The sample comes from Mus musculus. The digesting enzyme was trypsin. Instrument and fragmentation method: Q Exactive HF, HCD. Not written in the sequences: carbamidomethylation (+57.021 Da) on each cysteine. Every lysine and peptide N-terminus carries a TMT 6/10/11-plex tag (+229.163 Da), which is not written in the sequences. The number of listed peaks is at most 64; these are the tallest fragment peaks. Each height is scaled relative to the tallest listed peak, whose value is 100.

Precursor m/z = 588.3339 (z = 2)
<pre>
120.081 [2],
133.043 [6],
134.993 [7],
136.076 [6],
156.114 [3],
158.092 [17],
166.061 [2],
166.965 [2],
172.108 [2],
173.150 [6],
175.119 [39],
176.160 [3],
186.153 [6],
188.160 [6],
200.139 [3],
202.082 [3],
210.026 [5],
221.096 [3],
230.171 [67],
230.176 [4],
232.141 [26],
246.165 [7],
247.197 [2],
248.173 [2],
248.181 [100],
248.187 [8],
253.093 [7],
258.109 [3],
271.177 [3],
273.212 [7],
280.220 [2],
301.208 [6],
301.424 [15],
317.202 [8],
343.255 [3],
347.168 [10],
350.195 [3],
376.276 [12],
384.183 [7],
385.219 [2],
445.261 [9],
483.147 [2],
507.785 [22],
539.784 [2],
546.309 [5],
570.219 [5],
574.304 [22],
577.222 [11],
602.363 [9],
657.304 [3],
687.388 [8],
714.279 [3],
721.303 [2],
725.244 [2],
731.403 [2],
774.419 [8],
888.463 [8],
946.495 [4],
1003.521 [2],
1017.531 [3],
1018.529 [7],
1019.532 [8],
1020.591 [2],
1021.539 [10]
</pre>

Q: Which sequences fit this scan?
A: {"SQELSNLR": 0.99}

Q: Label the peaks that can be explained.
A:
175.119,y1
602.363,y5
731.403,y6
317.202,b1
445.261,b2
574.304,b3
687.388,b4
774.419,b5
888.463,b6
158.092,y1-NH3
271.177,y2-NH3
385.219,y3-NH3
546.309,a3
230.171,cleaved tag

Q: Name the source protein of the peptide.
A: Golgin subfamily A member 5 (Golga5, Q9QYE6), residues 219 to 226.

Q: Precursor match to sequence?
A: The expected m/z is 588.3327, making the error +2.0 ppm.

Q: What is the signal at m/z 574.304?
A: m/z 574.304 = b3; the first 3 residues (SQE), charge 1+.